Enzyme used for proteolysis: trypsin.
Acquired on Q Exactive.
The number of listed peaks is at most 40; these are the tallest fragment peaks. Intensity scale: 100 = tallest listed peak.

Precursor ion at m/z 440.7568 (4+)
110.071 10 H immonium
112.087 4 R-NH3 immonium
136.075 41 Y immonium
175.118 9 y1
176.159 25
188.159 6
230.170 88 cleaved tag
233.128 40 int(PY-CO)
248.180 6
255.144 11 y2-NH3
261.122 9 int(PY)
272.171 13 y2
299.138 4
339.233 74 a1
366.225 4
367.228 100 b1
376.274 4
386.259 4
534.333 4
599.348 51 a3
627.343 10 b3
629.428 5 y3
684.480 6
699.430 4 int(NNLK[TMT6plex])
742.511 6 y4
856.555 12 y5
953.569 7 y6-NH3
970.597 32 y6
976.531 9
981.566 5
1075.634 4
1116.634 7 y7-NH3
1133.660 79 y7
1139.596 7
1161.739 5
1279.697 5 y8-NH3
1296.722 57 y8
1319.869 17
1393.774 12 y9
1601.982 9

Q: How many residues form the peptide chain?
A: 10 residues long.

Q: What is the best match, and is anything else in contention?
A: [TMT6plex]-HPYYNNLK[TMT6plex]PR (0.99)

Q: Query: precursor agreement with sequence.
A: From the calculated m/z, 440.7557, an error of +2.6 ppm follows.

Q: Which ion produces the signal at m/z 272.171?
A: The signal at m/z 272.171 corresponds to y2, namely the last 2 residues (PR), charge 1+.

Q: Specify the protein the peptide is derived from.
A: Uncharacterized protein (NEMVEDRAFT_v1g232381, A7RX56), residues 118 to 127.